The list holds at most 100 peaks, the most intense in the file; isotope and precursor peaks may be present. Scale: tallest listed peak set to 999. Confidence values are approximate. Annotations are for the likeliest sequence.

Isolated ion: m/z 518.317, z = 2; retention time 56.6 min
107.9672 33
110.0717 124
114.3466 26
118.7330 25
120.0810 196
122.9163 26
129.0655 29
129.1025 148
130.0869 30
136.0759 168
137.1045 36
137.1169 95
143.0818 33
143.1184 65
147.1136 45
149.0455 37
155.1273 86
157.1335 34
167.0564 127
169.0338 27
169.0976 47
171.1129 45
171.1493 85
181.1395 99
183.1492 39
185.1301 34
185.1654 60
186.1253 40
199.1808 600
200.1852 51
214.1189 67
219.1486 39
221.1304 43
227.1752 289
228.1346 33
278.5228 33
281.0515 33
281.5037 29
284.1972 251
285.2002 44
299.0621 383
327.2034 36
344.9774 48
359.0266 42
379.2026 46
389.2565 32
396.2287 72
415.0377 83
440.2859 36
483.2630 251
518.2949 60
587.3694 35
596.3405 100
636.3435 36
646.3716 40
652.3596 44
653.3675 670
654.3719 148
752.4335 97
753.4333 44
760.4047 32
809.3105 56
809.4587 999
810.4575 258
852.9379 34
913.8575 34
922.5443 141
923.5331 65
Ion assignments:
y1 +R(+6): 181.1395
y4 +TGG: 396.2287
y5 +S: 483.2630
y6 +I: 596.3405
y7 +G: 653.3675
y8 +V: 752.4335
y9 +G: 809.4587
y10 +L: 922.5443
b2 +IL: 227.1752
b3 +G: 284.1972
b5 +VG: 440.2859
y2-NH3: 221.1304
y4-NH3: 379.2026
y7-NH3: 636.3435
a2: 199.1808
int(LG-CO): 143.1184
int(LG): 171.1129
int(GVG): 214.1189
int(LGVG): 327.2034
a2 iso1: 200.1852
b3 iso1: 285.2002
y7 iso1: 654.3719
y8 iso1: 753.4333
y9 iso1: 810.4575
Candidates:
* ILGVGISTGGR(+6) - 0.99
Modifications: a heavy SILAC label on R11; Formula: C38[13C]6H80N14O14; Calculated monoisotopic mass: 1034.6180 Da; Explained intensity: 62%; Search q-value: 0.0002; Source protein: Bifunctional UDP-N-acetylglucosamine 2-epimerase/N-acetylmannosamine kinase (GNE, Q9Y223); Residues: 467-477; Protein's organism: Homo sapiens; Precursor neutral mass: 1034.619 Da; Residues whose order the peaks leave open: T8-G10

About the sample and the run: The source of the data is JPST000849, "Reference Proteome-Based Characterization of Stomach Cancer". The biological source of the sample is Homo sapiens. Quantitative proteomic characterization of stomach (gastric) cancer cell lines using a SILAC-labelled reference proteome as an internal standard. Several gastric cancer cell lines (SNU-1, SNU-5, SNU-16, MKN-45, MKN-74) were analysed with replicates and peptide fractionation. Digestion of the proteins employed trypsin. Run on Q Exactive, fragmented with HCD.